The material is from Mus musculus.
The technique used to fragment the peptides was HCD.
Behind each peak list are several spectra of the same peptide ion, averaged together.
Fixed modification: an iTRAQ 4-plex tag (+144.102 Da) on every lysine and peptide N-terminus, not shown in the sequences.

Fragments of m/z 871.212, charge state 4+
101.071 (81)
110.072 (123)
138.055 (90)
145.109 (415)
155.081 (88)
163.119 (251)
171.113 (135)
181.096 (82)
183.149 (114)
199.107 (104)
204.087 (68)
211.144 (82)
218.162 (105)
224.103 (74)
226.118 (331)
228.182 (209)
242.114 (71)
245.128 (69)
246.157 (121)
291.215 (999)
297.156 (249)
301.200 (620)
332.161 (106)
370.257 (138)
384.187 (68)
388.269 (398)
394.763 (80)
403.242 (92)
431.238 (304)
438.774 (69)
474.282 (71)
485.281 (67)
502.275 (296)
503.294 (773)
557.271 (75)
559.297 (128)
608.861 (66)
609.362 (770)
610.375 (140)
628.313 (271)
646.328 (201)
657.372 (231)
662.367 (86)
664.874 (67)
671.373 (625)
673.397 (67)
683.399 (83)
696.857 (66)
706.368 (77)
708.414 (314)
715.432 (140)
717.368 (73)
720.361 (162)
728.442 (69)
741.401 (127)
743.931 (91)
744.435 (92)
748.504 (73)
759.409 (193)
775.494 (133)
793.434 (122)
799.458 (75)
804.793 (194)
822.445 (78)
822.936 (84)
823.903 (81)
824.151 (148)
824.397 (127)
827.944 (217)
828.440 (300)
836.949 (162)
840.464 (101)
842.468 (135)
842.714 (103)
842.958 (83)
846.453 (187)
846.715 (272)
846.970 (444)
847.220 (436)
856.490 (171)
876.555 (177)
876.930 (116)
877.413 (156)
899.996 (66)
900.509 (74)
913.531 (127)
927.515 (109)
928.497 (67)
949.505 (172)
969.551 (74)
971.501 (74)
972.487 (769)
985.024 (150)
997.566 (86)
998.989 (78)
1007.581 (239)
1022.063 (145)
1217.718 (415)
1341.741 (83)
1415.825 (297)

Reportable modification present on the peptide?
Yes, the peptide bears phosphorylation on S10.

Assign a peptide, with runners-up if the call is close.
TGQAGSLSGS[Phospho]PKPFSPQAPTPIMTKPDK - very likely, 95%

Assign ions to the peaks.
m/z 101.071: Imm-Q
m/z 145.109: cleaved tag
m/z 171.113: int(PT-CO)
m/z 181.096: int(PT-H2O)
m/z 183.149: int(PI-CO)
m/z 199.107: int(PT)
m/z 211.144: int(PI)
m/z 218.162: a1
m/z 226.118: int(PQ)
m/z 245.128: int(PF)
m/z 246.157: b1
m/z 291.215: y1
m/z 297.156: int(PQA)
m/z 332.161: int(PFS)
m/z 370.257: int(PK)
m/z 384.187: int(SPQA)
m/z 403.242: a3
m/z 431.238: b3
m/z 438.774: y5²⁺
m/z 474.282: a4
m/z 485.281: y3-H2O
m/z 502.275: b4
m/z 503.294: y3
m/z 557.271: int(PFSPQ)
m/z 559.297: b5
m/z 609.362: y8²⁺
m/z 628.313: b6-H2O
m/z 646.328: b6
m/z 671.373: b12-H3PO4²⁺
m/z 708.414: y10²⁺
m/z 715.432: int(PIMTK)
m/z 720.361: b12²⁺
m/z 741.401: b7-H2O
m/z 743.931: y11²⁺
m/z 744.435: y11²⁺ iso1
m/z 759.409: b7
m/z 775.494: y4
m/z 793.434: b14-H3PO4²⁺
m/z 804.793: y18³⁺
m/z 828.440: b8-H2O
m/z 836.949: b15-H3PO4²⁺
m/z 846.715: prec-H3PO4⁴⁺
m/z 846.970: prec-H3PO4⁴⁺ iso1
m/z 847.220: prec-H3PO4⁴⁺ iso2
m/z 856.490: y13²⁺
m/z 876.930: b15-H2O²⁺
m/z 899.996: y14²⁺
m/z 900.509: y14²⁺ iso1
m/z 949.505: b17-H3PO4²⁺
m/z 972.487: b10-H3PO4
m/z 985.024: b18-H3PO4²⁺
m/z 1007.581: y6
m/z 1022.063: y16²⁺
m/z 1217.718: y8
m/z 1341.741: b12-H3PO4
m/z 1415.825: y10

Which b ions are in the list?
b1, b3, b4, b5, b6, b7 and b12.

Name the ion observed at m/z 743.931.
m/z 743.931, ion y11²⁺, the last 11 residues (APTPIMTKPDK), charge 2+.

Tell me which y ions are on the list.
y1, y3, y4, y5, y6, y8, y10, y11, y13, y14, y16 and y18.